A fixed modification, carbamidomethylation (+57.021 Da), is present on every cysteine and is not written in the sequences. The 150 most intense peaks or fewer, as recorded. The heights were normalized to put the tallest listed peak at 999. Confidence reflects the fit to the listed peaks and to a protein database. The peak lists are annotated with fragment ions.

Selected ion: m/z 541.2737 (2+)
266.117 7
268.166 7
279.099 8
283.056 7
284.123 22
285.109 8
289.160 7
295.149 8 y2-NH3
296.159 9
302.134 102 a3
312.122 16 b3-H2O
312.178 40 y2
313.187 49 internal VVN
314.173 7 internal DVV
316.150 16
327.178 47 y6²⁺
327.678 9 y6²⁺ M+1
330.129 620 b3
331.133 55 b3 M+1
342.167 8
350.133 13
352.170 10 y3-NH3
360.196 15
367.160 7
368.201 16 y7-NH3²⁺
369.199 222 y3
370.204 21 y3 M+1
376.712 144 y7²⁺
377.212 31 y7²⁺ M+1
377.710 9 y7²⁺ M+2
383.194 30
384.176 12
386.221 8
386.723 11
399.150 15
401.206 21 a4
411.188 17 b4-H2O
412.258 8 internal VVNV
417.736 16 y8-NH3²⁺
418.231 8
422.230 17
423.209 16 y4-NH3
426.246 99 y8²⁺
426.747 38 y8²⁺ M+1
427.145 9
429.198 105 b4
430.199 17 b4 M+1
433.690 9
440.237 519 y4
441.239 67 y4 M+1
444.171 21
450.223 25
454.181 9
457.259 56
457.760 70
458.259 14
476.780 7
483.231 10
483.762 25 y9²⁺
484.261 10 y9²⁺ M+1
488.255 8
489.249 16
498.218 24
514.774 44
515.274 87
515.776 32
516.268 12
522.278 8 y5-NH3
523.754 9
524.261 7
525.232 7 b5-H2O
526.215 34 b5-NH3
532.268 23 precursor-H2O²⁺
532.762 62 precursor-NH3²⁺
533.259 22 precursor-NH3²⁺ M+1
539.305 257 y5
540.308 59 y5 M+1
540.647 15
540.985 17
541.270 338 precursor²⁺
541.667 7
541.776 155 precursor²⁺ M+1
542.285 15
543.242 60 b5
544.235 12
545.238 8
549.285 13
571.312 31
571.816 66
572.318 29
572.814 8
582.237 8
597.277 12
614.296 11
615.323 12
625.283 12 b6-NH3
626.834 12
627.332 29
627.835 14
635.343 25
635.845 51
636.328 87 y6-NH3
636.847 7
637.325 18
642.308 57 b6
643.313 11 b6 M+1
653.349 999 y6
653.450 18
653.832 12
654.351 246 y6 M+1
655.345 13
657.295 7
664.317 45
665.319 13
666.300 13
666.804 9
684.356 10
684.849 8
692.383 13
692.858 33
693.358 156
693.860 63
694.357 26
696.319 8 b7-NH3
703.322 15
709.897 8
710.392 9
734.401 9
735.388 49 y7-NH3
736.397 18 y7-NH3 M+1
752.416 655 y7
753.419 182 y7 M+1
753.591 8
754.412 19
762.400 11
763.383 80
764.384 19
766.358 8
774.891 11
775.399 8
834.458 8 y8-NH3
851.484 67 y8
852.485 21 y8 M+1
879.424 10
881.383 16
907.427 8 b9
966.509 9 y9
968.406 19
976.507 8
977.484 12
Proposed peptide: DDVVNVAGHR [99%]
Monoisotopic mass: 1080.5312 Da
Error: +1.5 ppm
Intensity explained: 76%
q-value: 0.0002
Taxon: Myxococcus xanthus
Precursor neutral mass: 1080.533 Da
Peptide ends: one end was not made by the enzyme

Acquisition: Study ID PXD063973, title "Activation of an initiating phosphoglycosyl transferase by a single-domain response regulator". Biological source: Myxococcus xanthus DK 1622. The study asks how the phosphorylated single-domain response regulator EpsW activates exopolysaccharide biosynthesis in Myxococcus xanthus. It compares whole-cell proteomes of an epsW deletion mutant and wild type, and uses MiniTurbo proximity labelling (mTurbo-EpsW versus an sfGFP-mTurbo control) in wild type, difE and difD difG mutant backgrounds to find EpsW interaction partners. Experimental condition: strain: DK1622 background; material: cells. The enzyme used for digestion was trypsin. Tandem mass spectra were obtained on Orbitrap Exploris 480 by means of HCD fragmentation.